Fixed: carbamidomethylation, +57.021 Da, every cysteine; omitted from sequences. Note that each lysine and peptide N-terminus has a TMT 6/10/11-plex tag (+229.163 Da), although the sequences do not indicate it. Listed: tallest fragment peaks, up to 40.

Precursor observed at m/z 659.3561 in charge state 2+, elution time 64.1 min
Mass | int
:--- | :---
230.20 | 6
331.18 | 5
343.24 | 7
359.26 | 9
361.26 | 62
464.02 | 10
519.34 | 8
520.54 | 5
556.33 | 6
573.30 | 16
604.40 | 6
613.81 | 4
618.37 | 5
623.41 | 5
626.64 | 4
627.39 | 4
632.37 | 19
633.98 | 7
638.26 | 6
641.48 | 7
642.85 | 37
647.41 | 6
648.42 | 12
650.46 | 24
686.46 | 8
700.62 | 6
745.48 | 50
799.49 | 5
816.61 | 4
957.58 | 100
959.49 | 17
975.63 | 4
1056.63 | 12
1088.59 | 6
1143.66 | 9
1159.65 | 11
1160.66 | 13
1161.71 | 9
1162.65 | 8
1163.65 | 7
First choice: ECIIPDVSR (99%)
PTMs: only the fixed ones | Molecular formula: C53[13C]4H97N14[15N]O18S | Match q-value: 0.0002 | From protein: Protein O-linked-mannose beta-1,2-N-acetylglucosaminyltransferase 1 (POMGNT1, Q8WZA1) | Protein positions: 489-497 | Taxon: Homo sapiens | Residues the ladder does not order: P5-D6
Fragment ions: b6 = 957.58 | y3 = 361.26 | b4 = 745.48 | p-H2O 2+ = 650.46 | b3 = 632.37 | y8 = 959.49 | y5 = 573.30 | b7 = 1056.63 | b1 = 359.26 | b8 = 1143.66 | b2 = 519.34 | y6 = 686.46 | y3-H2O = 343.24 | y5-NH3 = 556.33 | a3 = 604.40 | y7 = 799.49 | a1 = 331.18

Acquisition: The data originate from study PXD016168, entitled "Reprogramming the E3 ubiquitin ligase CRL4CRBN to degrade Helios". Sample from Homo sapiens. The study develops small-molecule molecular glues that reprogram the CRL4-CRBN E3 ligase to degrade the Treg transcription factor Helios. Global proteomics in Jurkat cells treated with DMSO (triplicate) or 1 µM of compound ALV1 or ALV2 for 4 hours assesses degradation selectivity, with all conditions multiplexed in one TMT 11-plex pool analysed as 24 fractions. Experimental condition: run type: fraction series; strain: Jurkat; material: cells; health: T-cell acute lymphoblastic leukemia cell line; time: 4 hours; tmt channels: vehicle (DMSO) x3, ALV1 1 µM, ALV2 1 µM; fraction: 9. The protein sample was treated with trypsin for digestion. Fragmentation by CID; spectra measured on Orbitrap Fusion Lumos. Fragment tolerance: 0.5 m/z.